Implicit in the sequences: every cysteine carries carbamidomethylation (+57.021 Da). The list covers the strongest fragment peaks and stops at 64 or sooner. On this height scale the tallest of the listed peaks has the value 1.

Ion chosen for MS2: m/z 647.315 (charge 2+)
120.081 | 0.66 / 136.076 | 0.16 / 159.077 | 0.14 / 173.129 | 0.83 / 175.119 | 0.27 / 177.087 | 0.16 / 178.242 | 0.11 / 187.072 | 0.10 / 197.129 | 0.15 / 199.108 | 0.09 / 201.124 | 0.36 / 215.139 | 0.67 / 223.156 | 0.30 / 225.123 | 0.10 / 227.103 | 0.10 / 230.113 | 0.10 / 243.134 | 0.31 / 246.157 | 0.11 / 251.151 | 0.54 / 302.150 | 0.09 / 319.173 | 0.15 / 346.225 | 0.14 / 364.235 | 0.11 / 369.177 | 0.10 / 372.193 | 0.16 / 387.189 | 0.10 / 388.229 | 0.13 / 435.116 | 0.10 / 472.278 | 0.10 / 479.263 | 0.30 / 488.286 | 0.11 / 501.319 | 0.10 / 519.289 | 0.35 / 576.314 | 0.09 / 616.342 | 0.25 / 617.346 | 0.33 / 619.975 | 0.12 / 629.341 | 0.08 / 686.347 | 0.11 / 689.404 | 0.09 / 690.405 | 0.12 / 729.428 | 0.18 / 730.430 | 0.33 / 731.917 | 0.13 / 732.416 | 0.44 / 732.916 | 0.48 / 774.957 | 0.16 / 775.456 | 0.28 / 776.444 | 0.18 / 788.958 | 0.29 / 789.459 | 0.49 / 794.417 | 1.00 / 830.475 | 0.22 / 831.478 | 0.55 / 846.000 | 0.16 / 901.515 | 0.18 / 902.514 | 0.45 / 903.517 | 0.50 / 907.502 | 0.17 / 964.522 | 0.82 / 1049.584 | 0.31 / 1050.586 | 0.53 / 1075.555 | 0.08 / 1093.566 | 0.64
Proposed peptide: [Gln->pyro-Glu]-QDYQQFLAAAR
Match confidence: 0.90
Formula: C58H84N16O18 | Intensity explained: 9% | Backbone bonds with an ion: 5 of 10 | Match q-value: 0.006 | Measured neutral mass: 1292.615 Da
Explained peaks: [(175.12, "y1"), (246.16, "y2"), (388.23, "y4"), (501.32, "y5"), (776.44, "y7"), (120.08, "F immonium"), (136.08, "Y immonium")]
Likely interfering peptide: SLEGLFQSLGSR, charge 2, m/z 647.35; its peaks: b2 201.12, y3 319.17, b4 387.19, y5 519.29, y7 794.42, y8 907.50, y9 964.52, y10 1093.57

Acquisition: In terms of species, the sample is from Moorella thermoacetica ATCC 39073. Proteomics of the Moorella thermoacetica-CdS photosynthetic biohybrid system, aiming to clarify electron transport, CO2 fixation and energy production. Sample conditions: strain: ATCC 39073. For digestion, trypsin was used. Fragmentation: HCD; instrument: Orbitrap Fusion Lumos.